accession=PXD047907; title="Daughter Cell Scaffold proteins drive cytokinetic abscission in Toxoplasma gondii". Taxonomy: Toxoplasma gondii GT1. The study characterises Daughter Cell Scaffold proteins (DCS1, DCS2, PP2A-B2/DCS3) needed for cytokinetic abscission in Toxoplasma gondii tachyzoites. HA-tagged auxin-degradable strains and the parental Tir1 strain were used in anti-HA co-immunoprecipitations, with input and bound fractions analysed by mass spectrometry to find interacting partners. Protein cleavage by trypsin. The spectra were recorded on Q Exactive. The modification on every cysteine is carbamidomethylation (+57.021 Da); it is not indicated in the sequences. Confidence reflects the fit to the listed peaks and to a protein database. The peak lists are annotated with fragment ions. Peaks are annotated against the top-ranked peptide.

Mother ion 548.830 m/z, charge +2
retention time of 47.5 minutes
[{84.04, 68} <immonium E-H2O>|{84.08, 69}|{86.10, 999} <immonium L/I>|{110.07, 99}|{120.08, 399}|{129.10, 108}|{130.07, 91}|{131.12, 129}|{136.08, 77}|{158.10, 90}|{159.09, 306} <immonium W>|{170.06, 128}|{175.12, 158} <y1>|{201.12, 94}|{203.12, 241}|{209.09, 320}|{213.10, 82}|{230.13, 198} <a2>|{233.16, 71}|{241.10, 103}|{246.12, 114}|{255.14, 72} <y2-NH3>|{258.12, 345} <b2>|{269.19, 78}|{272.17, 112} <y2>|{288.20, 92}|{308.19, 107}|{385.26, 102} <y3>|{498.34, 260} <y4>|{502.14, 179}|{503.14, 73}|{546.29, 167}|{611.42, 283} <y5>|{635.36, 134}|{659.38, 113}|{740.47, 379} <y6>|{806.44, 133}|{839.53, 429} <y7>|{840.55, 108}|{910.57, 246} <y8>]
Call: WAVEILLPR (confidence 99%)
Modifications: none; Elemental formula: C53H85N13O12; Theoretical neutral mass: 1095.6441 Da; Explained intensity: 54%; Bond coverage: 8 of 8; Source protein: HEAT repeat-containing protein (TGGT1_315670, S7W129); Organism: Toxoplasma gondii